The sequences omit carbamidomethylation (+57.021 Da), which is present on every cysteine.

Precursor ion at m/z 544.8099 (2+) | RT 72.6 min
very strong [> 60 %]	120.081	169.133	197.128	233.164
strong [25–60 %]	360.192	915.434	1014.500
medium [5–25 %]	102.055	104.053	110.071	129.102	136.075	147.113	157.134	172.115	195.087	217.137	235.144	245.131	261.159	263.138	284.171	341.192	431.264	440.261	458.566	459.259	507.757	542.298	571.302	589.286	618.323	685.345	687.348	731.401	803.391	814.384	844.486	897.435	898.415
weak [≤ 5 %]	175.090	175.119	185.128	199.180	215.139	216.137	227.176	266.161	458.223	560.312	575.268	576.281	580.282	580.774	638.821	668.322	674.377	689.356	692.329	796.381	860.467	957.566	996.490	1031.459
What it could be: {"MILLNDTIR": "90%"}
PTMs: none
Monoisotopic mass: 1087.6060 Da
Error: -0.7 ppm
Backbone bonds with an ion: 5 of 8
Protein: N-acetyltransferase (DWZ32_11625, A0AB37MB78)
Assigned peaks: imm. M (104.05); y1 (175.12); a2 (217.14); b2 (245.13); y5 (618.32); y6 (731.40); y7 (844.49); y8 (957.57)
Apparently also in the isolation window: FIPVYVTENMVGHK (3+), giving y1 (147.11); b2 (261.16); y2 (284.17); y3 (341.19); y4 (440.26); y5 (571.30); y6 (685.35); y7 (814.38); y8 (915.43); y9 (1014.50)

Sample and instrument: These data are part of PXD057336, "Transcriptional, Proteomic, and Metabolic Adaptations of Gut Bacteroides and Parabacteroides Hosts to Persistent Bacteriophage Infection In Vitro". Proteins were subjected to digestion with trypsin. Tandem mass spectra were obtained on Orbitrap Exploris 480 by means of HCD fragmentation.